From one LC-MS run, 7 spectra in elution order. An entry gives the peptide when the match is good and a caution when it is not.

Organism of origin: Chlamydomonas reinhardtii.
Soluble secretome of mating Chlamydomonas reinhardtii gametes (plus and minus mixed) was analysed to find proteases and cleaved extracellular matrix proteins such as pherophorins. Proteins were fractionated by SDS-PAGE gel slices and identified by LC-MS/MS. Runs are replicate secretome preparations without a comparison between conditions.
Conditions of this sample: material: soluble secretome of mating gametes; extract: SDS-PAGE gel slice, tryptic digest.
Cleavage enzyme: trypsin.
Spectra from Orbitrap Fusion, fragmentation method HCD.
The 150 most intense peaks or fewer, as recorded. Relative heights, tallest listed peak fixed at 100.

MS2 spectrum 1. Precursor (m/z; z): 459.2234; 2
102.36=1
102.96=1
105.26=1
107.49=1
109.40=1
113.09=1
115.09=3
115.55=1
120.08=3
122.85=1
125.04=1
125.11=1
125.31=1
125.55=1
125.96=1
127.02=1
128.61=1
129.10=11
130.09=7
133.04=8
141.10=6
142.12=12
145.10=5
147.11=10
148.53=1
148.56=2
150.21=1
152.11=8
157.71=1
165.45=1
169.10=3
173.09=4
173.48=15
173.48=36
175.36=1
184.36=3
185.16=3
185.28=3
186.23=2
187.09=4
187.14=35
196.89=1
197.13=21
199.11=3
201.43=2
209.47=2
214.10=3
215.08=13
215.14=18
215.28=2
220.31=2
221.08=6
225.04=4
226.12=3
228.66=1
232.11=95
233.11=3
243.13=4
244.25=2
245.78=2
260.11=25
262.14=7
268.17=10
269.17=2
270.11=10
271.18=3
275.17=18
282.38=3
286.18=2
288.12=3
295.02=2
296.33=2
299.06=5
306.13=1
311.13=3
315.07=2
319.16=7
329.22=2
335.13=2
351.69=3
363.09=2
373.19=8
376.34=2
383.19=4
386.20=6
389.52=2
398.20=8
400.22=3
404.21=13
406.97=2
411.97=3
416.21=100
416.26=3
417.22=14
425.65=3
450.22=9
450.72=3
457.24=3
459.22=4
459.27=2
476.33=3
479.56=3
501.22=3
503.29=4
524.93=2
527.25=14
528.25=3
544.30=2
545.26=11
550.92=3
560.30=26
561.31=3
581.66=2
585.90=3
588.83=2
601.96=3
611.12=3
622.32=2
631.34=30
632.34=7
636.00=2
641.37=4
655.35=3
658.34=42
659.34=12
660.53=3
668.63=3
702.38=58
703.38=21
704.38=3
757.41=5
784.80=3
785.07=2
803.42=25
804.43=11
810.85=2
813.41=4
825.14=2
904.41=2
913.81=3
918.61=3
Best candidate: C(cam)VLEPGDK
P(correct): 99%
Next best: nothing close
Monoisotopic mass: 916.4324 Da
Precursor error: -0.2 ppm
Protein's organism: Chlamydomonas reinhardtii
Neutral mass: 916.432 Da
Identified fragments:
| m/z | ion |
|---|---|
| 129.10 | y1-H2O |
| 130.09 | y1-NH3 |
| 133.04 | a1 |
| 147.11 | y1 |
| 232.11 | a2 |
| 233.11 | a2 isotope |
| 260.11 | b2 |
| 262.14 | y2 |
| 270.11 | internal PGD |
| 319.16 | y3 |
| 373.19 | b3 |
| 398.20 | y4-H2O |
| 416.21 | y4 |
| 417.22 | y4 isotope |
| 450.22 | precursor-H2O++ |
| 450.72 | precursor-H2O++ isotope |
| 459.22 | precursor++ |
| 527.25 | y5-H2O |
| 528.25 | y5-H2O isotope |
| 545.26 | y5 |
| 658.34 | y6 |
| 659.34 | y6 isotope |
| 757.41 | y7 |
Likely also present: LTAAGVEGAK, charge 2, m/z 458.76; its peaks: b2 215.14, y3 275.17, b3 286.18, y4 404.21, y6 560.30, y7 631.34, y8 702.38, y9 803.42

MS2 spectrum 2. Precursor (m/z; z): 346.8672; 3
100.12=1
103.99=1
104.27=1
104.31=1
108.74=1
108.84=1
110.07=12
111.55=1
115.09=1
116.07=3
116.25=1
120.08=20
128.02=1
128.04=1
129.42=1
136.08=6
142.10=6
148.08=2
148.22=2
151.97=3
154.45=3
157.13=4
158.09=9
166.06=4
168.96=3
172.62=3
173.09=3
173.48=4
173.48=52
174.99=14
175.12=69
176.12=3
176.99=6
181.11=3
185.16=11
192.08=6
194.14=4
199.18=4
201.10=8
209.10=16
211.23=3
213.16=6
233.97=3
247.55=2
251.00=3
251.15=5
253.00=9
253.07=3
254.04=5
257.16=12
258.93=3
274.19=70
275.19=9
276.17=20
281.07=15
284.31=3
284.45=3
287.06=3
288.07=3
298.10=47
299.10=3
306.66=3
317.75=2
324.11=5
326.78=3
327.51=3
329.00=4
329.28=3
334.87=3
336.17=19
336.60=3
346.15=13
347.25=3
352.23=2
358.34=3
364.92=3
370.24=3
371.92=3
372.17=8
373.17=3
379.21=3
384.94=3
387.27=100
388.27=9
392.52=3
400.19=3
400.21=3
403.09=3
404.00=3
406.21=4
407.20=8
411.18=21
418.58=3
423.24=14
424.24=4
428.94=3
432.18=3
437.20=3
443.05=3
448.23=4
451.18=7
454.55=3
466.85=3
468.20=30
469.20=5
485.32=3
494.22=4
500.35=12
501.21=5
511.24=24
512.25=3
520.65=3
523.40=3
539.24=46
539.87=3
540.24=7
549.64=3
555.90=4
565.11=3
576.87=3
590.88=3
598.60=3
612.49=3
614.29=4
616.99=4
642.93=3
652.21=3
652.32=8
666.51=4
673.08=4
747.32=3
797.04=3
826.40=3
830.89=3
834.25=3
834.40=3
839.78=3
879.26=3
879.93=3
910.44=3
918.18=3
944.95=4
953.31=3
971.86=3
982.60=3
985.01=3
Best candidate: C(cam)HLGAIIVR
P(correct): 99%
Next best: nothing close
Monoisotopic mass: 1037.5804 Da
Precursor error: -0.6 ppm
Protein's organism: Chlamydomonas reinhardtii
Neutral mass: 1037.580 Da
Identified fragments:
| m/z | ion |
|---|---|
| 110.07 | imm(H) |
| 158.09 | y1-NH3 |
| 175.12 | y1 |
| 176.12 | y1 isotope |
| 185.16 | internal IV-CO |
| 194.14 | y3++ |
| 213.16 | internal IV |
| 251.15 | internal HL |
| 257.16 | y2-NH3 |
| 274.19 | y2 |
| 275.19 | y2 isotope |
| 298.10 | b2 |
| 299.10 | b2 isotope |
| 370.24 | y3-NH3 |
| 379.21 | internal HLGA |
| 387.27 | y3 |
| 388.27 | y3 isotope |
| 411.18 | b3 |
| 468.20 | b4 |
| 469.20 | b4 isotope |
| 500.35 | y4 |
| 511.24 | a5 |
| 512.25 | a5 isotope |
| 539.24 | b5 |
| 540.24 | b5 isotope |
| 652.32 | b6 |

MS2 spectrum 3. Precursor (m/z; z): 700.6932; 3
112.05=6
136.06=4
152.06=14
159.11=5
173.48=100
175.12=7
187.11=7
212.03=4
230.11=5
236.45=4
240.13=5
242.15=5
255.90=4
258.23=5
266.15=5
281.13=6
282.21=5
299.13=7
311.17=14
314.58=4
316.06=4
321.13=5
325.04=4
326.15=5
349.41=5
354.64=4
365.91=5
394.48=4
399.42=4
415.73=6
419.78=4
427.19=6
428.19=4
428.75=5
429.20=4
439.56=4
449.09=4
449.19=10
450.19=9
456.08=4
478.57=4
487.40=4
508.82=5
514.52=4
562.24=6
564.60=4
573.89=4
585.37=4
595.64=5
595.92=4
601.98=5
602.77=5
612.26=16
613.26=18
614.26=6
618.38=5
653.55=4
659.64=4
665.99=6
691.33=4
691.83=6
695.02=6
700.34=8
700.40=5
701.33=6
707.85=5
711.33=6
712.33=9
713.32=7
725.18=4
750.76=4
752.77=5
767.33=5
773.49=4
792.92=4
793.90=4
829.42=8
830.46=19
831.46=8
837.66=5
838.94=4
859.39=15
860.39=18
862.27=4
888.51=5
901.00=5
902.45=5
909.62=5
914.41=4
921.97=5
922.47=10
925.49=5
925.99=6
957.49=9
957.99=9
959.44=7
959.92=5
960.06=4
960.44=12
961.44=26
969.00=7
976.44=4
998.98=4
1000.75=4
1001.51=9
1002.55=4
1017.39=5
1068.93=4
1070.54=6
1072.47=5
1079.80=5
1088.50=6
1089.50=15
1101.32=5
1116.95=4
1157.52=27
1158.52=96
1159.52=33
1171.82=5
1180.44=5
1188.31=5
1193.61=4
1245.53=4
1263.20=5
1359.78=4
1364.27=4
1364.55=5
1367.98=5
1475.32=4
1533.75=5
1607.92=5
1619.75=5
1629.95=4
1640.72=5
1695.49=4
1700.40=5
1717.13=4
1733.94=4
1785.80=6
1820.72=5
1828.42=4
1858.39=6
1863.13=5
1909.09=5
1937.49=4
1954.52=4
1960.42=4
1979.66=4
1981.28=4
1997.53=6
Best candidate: VSASVATHM(ox)QELPDLTGSIK
P(correct): 90%
Next best: nothing close
Monoisotopic mass: 2099.0569 Da
Precursor error: +0.4 ppm
Protein's organism: Chlamydomonas reinhardtii
Neutral mass: 2099.058 Da
Identified fragments:
| m/z | ion |
|---|---|
| 159.11 | a2 |
| 187.11 | b2 |
| 240.13 | b3-H2O |
| 415.73 | y8++ |
| 618.38 | y6 |
| 695.02 | precursor-NH3+++ |
| 830.46 | y8 |
| 831.46 | y8 isotope |
| 921.97 | y17++ |
| 922.47 | y17++ isotope |
| 925.49 | y18-CH4SO++ |
| 925.99 | y18-CH4SO++ isotope |
| 957.49 | y18++ |
| 957.99 | y18++ isotope |
| 1157.52 | b11 |

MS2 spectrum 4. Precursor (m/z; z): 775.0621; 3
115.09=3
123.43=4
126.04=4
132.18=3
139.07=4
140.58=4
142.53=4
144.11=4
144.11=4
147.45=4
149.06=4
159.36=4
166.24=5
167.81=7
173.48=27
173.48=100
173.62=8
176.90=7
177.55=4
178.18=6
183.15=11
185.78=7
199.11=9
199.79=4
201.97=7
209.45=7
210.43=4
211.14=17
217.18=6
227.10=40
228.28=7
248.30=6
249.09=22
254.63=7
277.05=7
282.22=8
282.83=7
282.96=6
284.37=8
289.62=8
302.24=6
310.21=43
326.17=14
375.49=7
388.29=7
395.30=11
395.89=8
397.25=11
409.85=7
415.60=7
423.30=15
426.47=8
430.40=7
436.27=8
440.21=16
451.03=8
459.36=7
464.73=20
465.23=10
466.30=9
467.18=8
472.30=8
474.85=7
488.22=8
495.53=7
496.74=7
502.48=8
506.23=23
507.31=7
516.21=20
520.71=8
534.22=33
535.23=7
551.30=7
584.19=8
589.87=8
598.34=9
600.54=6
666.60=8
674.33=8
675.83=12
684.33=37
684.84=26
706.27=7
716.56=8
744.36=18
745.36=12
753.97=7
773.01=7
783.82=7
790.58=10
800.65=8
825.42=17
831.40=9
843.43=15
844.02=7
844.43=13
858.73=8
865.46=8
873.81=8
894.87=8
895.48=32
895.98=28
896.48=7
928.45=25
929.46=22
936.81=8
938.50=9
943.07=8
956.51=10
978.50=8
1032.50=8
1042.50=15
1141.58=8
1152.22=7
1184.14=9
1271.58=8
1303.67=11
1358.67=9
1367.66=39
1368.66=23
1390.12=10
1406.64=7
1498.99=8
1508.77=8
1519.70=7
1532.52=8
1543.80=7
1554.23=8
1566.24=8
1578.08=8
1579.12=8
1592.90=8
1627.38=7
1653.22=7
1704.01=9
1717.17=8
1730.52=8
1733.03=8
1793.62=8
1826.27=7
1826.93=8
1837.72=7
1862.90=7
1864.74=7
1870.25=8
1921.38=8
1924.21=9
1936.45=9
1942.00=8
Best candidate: M(ox)TEGVPLVIPEVNPEAM(ox)SHIK
P(correct): 99%
Next best: nothing close
Monoisotopic mass: 2322.1600 Da
Precursor error: +1.9 ppm
Protein's organism: Chlamydomonas reinhardtii
Neutral mass: 2322.164 Da
Identified fragments:
| m/z | ion |
|---|---|
| 249.09 | b2 |
| 310.21 | internal VPL |
| 326.17 | internal PEV |
| 397.25 | y3 |
| 423.30 | internal PLVI |
| 440.21 | internal PEVN |
| 464.73 | y8++ |
| 465.23 | y8++ isotope |
| 506.23 | a5 |
| 516.21 | b5-H2O |
| 534.22 | b5 |
| 535.23 | b5 isotope |
| 675.83 | y12-NH3++ |
| 684.33 | y12++ |
| 684.84 | y12++ isotope |
| 744.36 | b7 |
| 745.36 | b7 isotope |
| 825.42 | b8-H2O |
| 831.40 | y7 |
| 843.43 | b8 |
| 844.43 | b8 isotope |
| 895.48 | y16++ |
| 895.98 | y16++ isotope |
| 896.48 | y16++ 2nd isotope |
| 928.45 | y8 |
| 929.46 | y8 isotope |
| 938.50 | b9-H2O |
| 956.51 | b9 |
| 978.50 | y9-CH4SO |
| 1032.50 | b19++ |
| 1042.50 | y9 |
| 1303.67 | y12-CH4SO |
| 1367.66 | y12 |
| 1368.66 | y12 isotope |

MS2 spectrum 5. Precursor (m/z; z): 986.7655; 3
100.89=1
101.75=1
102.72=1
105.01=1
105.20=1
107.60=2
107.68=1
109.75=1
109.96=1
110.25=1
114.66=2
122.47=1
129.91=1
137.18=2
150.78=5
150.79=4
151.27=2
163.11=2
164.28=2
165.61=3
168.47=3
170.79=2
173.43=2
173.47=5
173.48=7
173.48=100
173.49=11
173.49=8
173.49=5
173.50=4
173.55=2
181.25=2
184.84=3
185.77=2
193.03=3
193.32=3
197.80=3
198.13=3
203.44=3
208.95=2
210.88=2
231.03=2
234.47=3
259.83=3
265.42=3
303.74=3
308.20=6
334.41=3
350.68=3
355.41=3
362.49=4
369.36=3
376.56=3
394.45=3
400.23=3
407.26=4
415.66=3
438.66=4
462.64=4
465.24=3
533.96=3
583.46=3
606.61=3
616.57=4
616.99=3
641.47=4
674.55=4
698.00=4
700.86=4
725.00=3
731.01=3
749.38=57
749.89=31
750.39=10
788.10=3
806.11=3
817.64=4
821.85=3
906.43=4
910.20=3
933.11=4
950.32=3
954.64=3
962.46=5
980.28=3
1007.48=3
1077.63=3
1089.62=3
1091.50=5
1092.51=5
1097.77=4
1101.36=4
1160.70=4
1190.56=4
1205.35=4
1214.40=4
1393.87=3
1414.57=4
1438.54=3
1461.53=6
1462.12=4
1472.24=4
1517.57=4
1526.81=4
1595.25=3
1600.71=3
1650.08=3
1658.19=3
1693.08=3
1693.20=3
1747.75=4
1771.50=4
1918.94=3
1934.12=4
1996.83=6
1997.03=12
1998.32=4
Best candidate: GSGGGDDDEEAGGEDLPPLVEC(cam)DAAADIVK
P(correct): 60%
Next best: nothing close
Neutral mass: 2957.275 Da
Identified fragments:
| m/z | ion |
|---|---|
| 700.86 | y13++ |
| 749.38 | y14++ |
| 749.89 | y14++ isotope |
| 750.39 | y14++ 2nd isotope |
| 962.46 | y9 |
| 1091.50 | y10 |
| 1092.51 | y10 isotope |
| 1190.56 | y11 |
| 1461.53 | b16 |
| 1996.83 | b21 |

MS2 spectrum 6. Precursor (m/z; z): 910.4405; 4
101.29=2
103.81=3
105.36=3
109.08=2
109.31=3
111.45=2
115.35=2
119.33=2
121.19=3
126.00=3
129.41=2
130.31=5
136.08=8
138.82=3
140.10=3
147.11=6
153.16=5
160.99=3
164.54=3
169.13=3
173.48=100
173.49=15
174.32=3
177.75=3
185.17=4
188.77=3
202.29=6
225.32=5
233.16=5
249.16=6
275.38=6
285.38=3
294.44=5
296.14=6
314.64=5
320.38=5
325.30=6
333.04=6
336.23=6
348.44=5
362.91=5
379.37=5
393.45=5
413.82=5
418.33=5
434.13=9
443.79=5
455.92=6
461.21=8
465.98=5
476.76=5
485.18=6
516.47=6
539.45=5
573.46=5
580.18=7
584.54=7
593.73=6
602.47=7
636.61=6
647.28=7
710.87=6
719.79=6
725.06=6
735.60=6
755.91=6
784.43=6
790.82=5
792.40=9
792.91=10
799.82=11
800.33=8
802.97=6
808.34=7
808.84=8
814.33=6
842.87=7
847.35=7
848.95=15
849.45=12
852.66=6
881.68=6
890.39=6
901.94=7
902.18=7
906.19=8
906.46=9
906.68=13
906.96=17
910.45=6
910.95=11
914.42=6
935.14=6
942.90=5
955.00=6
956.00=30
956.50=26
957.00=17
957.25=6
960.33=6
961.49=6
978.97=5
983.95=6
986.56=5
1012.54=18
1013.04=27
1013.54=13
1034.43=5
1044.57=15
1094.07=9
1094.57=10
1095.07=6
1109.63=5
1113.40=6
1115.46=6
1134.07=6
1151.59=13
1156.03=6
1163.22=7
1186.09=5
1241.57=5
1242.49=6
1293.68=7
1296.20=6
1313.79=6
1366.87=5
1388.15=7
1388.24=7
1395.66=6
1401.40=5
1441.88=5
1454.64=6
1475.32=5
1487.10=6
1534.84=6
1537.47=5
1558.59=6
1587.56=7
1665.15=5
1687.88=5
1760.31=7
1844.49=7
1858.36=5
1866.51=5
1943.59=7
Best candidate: M(ox)NGDKPYVTDNSNYIVDLYFQTPIKDSQAASK
P(correct): 90%
Next best: nothing close
Monoisotopic mass: 3637.7246 Da
Precursor error: +2.3 ppm
Protein's organism: Chlamydomonas reinhardtii
Neutral mass: 3637.733 Da
Identified fragments:
| m/z | ion |
|---|---|
| 136.08 | imm(Y) |
| 147.11 | y1 |
| 434.13 | b4 |
| 461.21 | b8++ |
| 710.87 | y13++ |
| 792.40 | y14++ |
| 792.91 | y14++ isotope |
| 799.82 | b14-NH3++ |
| 800.33 | b14-NH3++ isotope |
| 808.34 | b14++ |
| 808.84 | b14++ isotope |
| 848.95 | y15++ |
| 849.45 | y15++ isotope |
| 906.19 | precursor-NH3++++ |
| 906.46 | y16++ |
| 906.96 | y16++ isotope |
| 956.00 | y17++ |
| 956.50 | y17++ isotope |
| 957.00 | y17++ 2nd isotope |
| 1012.54 | y18++ |
| 1013.04 | y18++ isotope |
| 1013.54 | y18++ 2nd isotope |
| 1044.57 | y10 |
| 1094.07 | y19++ |
| 1094.57 | y19++ isotope |
| 1095.07 | y19++ 2nd isotope |
| 1186.09 | y21-NH3++ |

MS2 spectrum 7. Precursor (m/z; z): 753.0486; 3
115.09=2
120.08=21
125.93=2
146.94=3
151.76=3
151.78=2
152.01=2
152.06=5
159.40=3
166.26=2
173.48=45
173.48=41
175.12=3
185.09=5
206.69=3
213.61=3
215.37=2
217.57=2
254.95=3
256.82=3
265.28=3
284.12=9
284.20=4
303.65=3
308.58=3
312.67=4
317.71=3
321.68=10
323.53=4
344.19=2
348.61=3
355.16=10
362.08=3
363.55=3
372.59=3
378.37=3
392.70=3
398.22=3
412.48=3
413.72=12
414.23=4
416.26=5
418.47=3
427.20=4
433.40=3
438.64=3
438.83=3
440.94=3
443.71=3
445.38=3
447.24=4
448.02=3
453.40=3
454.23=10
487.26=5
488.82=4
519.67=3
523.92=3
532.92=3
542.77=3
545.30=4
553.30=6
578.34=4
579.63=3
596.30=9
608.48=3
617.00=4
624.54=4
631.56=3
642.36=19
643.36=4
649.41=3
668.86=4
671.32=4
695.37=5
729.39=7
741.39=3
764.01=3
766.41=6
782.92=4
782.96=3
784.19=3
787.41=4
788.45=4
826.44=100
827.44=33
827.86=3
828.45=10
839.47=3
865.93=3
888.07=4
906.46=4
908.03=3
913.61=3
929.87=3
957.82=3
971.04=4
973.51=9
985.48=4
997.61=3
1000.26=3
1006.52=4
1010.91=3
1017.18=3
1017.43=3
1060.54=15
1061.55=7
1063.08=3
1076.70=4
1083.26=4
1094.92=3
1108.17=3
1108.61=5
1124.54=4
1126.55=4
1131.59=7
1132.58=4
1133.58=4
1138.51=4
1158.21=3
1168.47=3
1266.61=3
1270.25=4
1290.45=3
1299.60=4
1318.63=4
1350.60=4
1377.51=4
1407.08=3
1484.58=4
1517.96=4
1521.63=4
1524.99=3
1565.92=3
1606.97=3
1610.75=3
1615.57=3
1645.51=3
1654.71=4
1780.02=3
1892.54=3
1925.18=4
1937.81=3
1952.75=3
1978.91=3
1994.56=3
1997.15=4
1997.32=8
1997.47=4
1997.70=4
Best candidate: AAPADAVVASC(cam)LASFPSPEGLAR
P(correct): 99%
Next best: nothing close
Monoisotopic mass: 2256.1209 Da
Precursor error: +1.4 ppm
Protein's organism: Chlamydomonas reinhardtii
Neutral mass: 2256.124 Da
Identified fragments:
| m/z | ion |
|---|---|
| 115.09 | a2 |
| 120.08 | imm(F) |
| 175.12 | y1 |
| 284.12 | internal PAD |
| 321.68 | y6++ |
| 355.16 | internal APAD |
| 413.72 | y8++ |
| 414.23 | y8++ isotope |
| 416.26 | y4 |
| 454.23 | internal PADAV |
| 487.26 | y9++ |
| 545.30 | y5 |
| 553.30 | internal PADAVV |
| 596.30 | b7 |
| 642.36 | y6 |
| 643.36 | y6 isotope |
| 695.37 | b8 |
| 729.39 | y7 |
| 766.41 | b9 |
| 826.44 | y8 |
| 827.44 | y8 isotope |
| 828.45 | y8 2nd isotope |
| 973.51 | y9 |
| 1060.54 | y10 |
| 1061.55 | y10 isotope |
| 1126.55 | b12 |
| 1131.59 | y11 |
| 1132.58 | y11 isotope |
| 1133.58 | y11 2nd isotope |
| 1266.61 | b14-H2O |